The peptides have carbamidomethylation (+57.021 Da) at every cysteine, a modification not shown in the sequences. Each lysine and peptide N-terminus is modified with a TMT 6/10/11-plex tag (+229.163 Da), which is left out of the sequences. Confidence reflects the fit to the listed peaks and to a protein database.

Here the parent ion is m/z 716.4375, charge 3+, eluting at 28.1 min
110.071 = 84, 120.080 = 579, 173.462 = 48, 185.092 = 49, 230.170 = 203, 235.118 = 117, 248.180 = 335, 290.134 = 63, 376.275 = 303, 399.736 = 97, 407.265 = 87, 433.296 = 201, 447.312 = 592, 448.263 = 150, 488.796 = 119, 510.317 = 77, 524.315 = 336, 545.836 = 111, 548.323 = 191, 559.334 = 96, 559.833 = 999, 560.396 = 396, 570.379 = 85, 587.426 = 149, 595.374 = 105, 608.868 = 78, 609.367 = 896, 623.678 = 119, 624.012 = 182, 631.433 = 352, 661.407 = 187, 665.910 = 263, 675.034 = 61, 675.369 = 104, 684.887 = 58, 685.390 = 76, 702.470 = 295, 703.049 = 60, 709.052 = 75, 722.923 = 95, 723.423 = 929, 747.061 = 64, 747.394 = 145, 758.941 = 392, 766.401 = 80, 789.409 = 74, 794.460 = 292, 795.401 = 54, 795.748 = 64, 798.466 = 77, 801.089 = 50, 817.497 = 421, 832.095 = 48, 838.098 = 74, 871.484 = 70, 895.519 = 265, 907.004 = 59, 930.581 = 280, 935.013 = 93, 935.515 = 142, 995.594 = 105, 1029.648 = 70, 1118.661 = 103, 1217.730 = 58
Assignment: KPEYAAVLDAAIAK (very strong)
Monoisotopic mass: 2146.2970 Da; Precursor error: -3.0 ppm; Intensity explained: 60%; Backbone bonds with an ion: 12 of 13; Protein: Transaldolase (CTHT_0013420, G0S1F6); Residues: 46-59; Neutral mass: 2146.291 Da; Order not shown by the fragments: P2-E3
Labelled peaks: 376.28 y1; 447.31 y2; 560.40 y3; 631.43 y4; 702.47 y5; 817.50 y6; 930.58 y7; 1029.65 y8; 587.43 b1; 407.27 b3(2+); 488.80 b4(2+); 524.32 b5(2+); 1118.66 b6; 559.83 b6(2+); 1217.73 b7; 609.37 b7(2+); 665.91 b8(2+); 723.42 b9(2+); 758.94 b10(2+); 794.46 b11(2+); 230.17 intact tag

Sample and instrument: Sample from Thermochaetoides thermophila. Protein cleavage by trypsin. Instrument: Q Exactive Plus (fragmentation by HCD).